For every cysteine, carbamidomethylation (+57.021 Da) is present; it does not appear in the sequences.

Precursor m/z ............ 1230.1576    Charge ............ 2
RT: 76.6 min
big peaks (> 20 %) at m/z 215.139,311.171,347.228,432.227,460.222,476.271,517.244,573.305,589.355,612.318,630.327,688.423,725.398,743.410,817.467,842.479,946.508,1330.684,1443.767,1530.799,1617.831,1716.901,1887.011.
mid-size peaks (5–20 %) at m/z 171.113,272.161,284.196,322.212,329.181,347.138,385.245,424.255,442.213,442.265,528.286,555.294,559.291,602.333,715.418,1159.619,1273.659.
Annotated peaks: 347.228 (y3), 476.271 (y4), 589.355 (y5), 688.423 (y6), 817.467 (y7), 946.508 (y8), 1159.619 (y10), 1273.659 (y11), 1330.684 (y12), 1443.767 (y13), 1530.799 (y14), 1617.831 (y15), 1716.901 (y16), 1887.011 (y18), 171.113 (b2), 284.196 (b3), 385.245 (b4), 442.265 (b5), 573.305 (b6), 630.327 (b7), 743.410 (b8), 842.479 (b9), 424.255 (b5-18), 555.294 (b6-18), 612.318 (b7-18), 725.398 (b8-18), 602.333 (a7), 715.418 (a8), 215.139 (int(IT)), 272.161 (int(ITG)), 347.138 (int(TGMG))
What it could be:
#1 AVITGMGIVSSIGNNVEEVLESLK 0.99
Elemental formula: C106H183N27O37S
Share of listed intensity explained: 82%
Cleavages seen: 19 of 23
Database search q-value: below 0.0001
Taxon: Aliivibrio salmonicida

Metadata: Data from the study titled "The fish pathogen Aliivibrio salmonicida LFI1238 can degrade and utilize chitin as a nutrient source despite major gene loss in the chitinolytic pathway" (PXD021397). Species of origin: Aliivibrio salmonicida LFI1238. Enzyme used for proteolysis: trypsin. The measurements used Q Exactive as the mass spectrometer and HCD for fragmentation.